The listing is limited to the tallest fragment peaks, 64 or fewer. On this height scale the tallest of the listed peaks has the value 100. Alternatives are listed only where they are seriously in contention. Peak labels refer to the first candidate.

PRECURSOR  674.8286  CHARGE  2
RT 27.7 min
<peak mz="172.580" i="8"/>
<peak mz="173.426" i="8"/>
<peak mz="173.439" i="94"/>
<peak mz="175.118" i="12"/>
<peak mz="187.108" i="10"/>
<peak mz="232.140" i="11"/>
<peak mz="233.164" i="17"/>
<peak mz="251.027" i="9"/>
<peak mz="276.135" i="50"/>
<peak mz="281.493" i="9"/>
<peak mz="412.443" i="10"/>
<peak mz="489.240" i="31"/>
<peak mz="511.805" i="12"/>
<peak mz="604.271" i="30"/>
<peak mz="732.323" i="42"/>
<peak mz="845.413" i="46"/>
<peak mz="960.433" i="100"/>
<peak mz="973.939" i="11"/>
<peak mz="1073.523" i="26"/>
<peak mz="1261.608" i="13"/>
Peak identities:
175.118 y1+
232.140 y2+
489.240 y4+
604.271 y5+
732.323 y6+
845.413 y7+
960.433 y8+
1073.523 y9+
276.135 b3+
Leading candidate: AGFIDIQDQEGR [99%]
Modified residues: none | Intensity explained: 63% | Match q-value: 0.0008 | Measured neutral mass: 1347.643 Da | Stretches of unproven order: A1-F3, Q9-E10

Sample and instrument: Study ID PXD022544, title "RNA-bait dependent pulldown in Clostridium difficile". The sample was sourced from Clostridioides difficile 630. Sample details: strain: 630; material: cell lysate; extract: RNA-bait pull-down eluate (streptavidin beads). Digested with trypsin. The instrument in this experiment was Orbitrap Fusion; ions were fragmented by HCD.